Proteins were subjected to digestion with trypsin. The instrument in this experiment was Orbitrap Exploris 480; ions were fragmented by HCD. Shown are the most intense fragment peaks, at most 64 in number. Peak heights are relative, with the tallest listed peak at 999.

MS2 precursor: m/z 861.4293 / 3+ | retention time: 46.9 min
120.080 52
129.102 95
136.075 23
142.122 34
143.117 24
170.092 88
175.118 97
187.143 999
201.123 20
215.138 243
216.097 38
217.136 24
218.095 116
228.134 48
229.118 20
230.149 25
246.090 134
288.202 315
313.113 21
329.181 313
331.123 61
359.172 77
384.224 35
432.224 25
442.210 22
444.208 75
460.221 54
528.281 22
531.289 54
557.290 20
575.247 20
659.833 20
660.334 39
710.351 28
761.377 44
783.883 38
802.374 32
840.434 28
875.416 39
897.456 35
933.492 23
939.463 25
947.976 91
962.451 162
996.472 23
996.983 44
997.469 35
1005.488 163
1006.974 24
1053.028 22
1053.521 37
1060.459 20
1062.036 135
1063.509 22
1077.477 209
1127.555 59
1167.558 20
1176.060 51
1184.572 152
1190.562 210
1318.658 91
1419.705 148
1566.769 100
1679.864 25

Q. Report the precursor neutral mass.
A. Neutral mass = 3 × (m/z − 1.00728) = 2581.266 Da.

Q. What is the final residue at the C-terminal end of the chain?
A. Residue: arginine (R).

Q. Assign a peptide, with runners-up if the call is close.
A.
- TINMIDTNLFTKLDSNTEQDIR [firm]

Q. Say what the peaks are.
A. 120.080 = imm(F), 175.118 = y1, 187.143 = a2, 201.123 = internal-ID-CO, 215.138 = b2, 216.097 = internal-TN, 218.095 = internal-NM-CO, 228.134 = internal-IN, 229.118 = internal-ID, 230.149 = internal-TK, 246.090 = internal-NM, 288.202 = y2, 313.113 = internal-DTN-H2O, 329.181 = b3, 331.123 = internal-DTN, 359.172 = internal-INM, 432.224 = a4, 442.210 = b4-H2O, 444.208 = internal-IDTN, 460.221 = b4, 531.289 = y4, 659.833 = y11++, 660.334 = y5, 710.351 = y12++, 761.377 = y6, 783.883 = y13++, 840.434 = y14++, 875.416 = y7, 897.456 = y15++, 939.463 = y16-NH3++, 947.976 = y16++, 962.451 = y8, 996.983 = y17-NH3++, 1005.488 = y17++, 1053.028 = y18-H2O++, 1053.521 = y18-NH3++, 1060.459 = y9-NH3, 1062.036 = y18++, 1077.477 = y9, 1127.555 = y19++, 1176.060 = y20-NH3++, 1184.572 = y20++, 1190.562 = y10, 1318.658 = y11, 1419.705 = y12, 1566.769 = y13, 1679.864 = y14

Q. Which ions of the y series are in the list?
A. y1, y2, y4, y5, y6, y7, y8, y9, y10, y11, y12, y13, y14, y15, y16, y17, y18, y19 and y20.